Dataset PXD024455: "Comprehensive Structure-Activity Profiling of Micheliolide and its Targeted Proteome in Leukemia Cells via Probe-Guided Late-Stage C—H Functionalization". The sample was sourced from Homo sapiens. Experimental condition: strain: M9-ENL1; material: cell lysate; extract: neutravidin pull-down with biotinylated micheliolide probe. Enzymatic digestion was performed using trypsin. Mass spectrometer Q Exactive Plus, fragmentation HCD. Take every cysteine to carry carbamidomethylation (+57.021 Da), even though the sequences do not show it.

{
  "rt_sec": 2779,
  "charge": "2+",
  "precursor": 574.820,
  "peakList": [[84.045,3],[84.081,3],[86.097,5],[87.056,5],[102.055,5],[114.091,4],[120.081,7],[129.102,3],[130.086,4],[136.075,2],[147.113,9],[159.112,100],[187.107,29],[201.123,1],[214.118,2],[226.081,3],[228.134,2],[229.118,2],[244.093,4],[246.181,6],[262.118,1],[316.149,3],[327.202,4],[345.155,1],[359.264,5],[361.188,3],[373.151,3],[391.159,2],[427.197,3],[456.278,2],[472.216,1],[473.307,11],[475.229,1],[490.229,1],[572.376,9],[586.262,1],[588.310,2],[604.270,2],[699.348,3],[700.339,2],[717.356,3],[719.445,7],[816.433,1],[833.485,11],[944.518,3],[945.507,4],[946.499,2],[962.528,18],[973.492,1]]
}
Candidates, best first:
- SVENFVNLVK: firm
Elemental formula: C52H85N13O16; Monoisotopic mass: 1147.6237 Da; Share of listed intensity explained: 91%; Cleavages seen: 8 of 9; Organism: Homo sapiens; Precursor neutral mass: 1147.625 Da; Order taken from the database: S1-V2
Fragment assignments: 159.112 = a2, 187.107 = b2, 962.528 = y8, 833.485 = y7, 473.307 = y4, 572.376 = y5, 147.113 = y1, 120.081 = imm F, 719.445 = y6, 246.181 = y2, 86.097 = imm L/I, 87.056 = imm N, 359.264 = y3, 102.055 = imm E, 945.507 = y8-NH3, 327.202 = internal VNL, 130.086 = y1-NH3, 244.093 = internal EN, 226.081 = internal EN-H2O, 129.102 = y1-H2O, 84.081 = imm K-NH3, 944.518 = y8-H2O, 361.188 = internal NFV, 373.151 = internal ENF-H2O, 84.045 = imm E-H2O, 316.149 = b3, 228.134 = internal NL, 456.278 = y4-NH3, 391.159 = internal ENF, 229.118 = internal VE, 214.118 = internal VN, 262.118 = internal NF, 475.229 = internal NFVN, 201.123 = internal VE-CO, 490.229 = internal VENF